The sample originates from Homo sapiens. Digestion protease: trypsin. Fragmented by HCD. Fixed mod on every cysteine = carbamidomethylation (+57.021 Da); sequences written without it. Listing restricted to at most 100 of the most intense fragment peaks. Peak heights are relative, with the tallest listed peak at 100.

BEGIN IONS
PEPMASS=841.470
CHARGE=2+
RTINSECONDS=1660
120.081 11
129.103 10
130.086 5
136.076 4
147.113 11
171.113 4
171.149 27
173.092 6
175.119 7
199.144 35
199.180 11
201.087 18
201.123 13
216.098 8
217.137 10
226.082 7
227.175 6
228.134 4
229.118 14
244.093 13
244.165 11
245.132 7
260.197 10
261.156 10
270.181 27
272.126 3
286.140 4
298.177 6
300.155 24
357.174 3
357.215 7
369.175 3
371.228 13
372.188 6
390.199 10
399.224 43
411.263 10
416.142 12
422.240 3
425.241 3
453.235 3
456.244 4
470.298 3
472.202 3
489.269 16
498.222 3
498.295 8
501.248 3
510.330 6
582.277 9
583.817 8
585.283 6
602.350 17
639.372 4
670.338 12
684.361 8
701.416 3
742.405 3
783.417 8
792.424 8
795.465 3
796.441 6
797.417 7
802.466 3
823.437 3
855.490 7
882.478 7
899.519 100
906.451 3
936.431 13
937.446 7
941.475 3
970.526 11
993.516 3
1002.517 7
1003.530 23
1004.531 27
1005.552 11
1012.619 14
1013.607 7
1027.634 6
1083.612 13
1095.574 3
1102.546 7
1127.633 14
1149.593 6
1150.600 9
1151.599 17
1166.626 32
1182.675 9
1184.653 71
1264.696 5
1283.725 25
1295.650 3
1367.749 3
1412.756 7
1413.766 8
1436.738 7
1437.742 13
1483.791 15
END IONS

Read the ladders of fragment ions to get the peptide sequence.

The neutral mass calculated from the precursor m/z 841.470 and charge 2+ is 1680.925 Da.

y series, read from the C-terminus, beginning at water plus a proton (19.018):
y1 147.113: +128.095 = K
y2 261.156: +114.043 = N
y3 390.199: +129.043 = a gap consistent with E
y4 489.269: +99.070 = V
y5 602.350: +113.081 = L/I
y6 701.416: +99.066 = V
y7 802.466: +101.050 = T
y8 899.519: +97.053 = P
y10 1127.633: +228.114 = tentatively D + L/I, or E + V, order unknown
y11 1184.653: +57.020 = G
y12 1283.725: +99.072 = V
y13 1412.756: +129.031 = E
y14 1483.791: +71.035 = A
Intact peptide (MH+) less the final y ion: 198.14 = a gap consistent with V + V

b series, read from the N-terminus, beginning at a proton (1.007):
b2 199.144: +198.137 = a gap consistent with V + V
b3 270.181: +71.037 = A
b4 399.224: +129.043 = E
b5 498.295: +99.071 = V
b7 670.338: +172.043 = tentatively D + G, order unknown
b8 783.417: +113.079 = L/I

The complement of y 1127.633 lies 115.03 from b 670.338: D

Together the steps give [198.137 Da]AEVGDLPTVLV[129.043 Da]NK, with each open stretch written as its mass. Read L as L or I.

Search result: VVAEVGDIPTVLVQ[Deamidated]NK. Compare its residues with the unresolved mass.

198.137: VV, 198.137 by calculation
129.043: Q[Deamidated], 129.043 by calculation
The peptide's calculated mass is 1680.930 Da.

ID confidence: 95%
Marked peaks: 129.103 [y1-H2O], 130.086 [y1-NH3], 147.113 [y1], 171.113 [int. VA], 171.149 [a2], 173.092 [int. AE-CO], 199.144 [b2], 201.087 [int. AE], 201.123 [int. TV], 216.098 [int. Q[Deamidated]N-CO], 229.118 [int. EV], 244.093 [int. Q[Deamidated]N], 261.156 [y2], 270.181 [b3], 272.126 [int. VGD], 286.140 [int. EVG], 298.177 [int. PTV], 300.155 [int. VAE], 357.174 [int. AEVG], 371.228 [a4], 372.188 [y3-H2O], 390.199 [y3], 399.224 [b4], 411.263 [int. IPTV], 456.244 [int. LVQ[Deamidated]N], 470.298 [a5], 489.269 [y4], 498.295 [b5], 510.330 [int. PTVLV], 583.817 [y11-H2O^2], 602.350 [y5], 639.372 [int. PTVLVQ[Deamidated]], 670.338 [b7], 701.416 [y6], 742.405 [y14^2], 783.417 [b8], 802.466 [y7], 899.519 [y8], 1127.633 [y10], 1166.626 [y11-H2O], 1184.653 [y11], 1283.725 [y12], 1412.756 [y13], 1413.766 [y13+i], 1483.791 [y14]